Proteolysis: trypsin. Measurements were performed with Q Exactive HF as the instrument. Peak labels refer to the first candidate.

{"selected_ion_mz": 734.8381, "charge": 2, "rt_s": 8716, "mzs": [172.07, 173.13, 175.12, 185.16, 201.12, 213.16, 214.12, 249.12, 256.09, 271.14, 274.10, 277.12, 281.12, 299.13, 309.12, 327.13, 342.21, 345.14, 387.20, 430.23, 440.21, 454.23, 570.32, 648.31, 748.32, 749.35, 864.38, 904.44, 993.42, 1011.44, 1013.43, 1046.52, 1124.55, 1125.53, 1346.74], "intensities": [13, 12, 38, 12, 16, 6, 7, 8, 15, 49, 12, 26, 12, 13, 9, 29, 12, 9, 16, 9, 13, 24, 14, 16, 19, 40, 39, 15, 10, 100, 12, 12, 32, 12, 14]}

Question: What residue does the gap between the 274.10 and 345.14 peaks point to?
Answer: The peaks are 71.04 apart, matching alanine (A) with residue mass 71.04.

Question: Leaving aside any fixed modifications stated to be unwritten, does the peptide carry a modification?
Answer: The answer is no.

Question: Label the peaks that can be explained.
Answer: 175.12 -> y1 +R; 387.20 -> y3 +PD; 648.31 -> y5 +FN; 749.35 -> y6 +T; 864.38 -> y7 +D; 1011.44 -> y8 +F; 1124.55 -> y9 +I; 274.10 -> b3 +EGS; 345.14 -> b4 +A; 256.09 -> b3-H2O; 327.13 -> b4-H2O; 440.21 -> b5-H2O; 249.12 -> int TF

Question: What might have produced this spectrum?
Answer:
- EGSAIFDTFNPDR (99%)

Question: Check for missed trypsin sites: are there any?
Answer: No, none.

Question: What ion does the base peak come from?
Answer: m/z 1011.44, ion y8, the last 8 residues (FDTFNPDR), charge 1+.

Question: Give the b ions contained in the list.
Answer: b3 and b4.

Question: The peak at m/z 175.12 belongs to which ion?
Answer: For m/z 175.12, the assignment is y1: the last residue (R), charge 1+.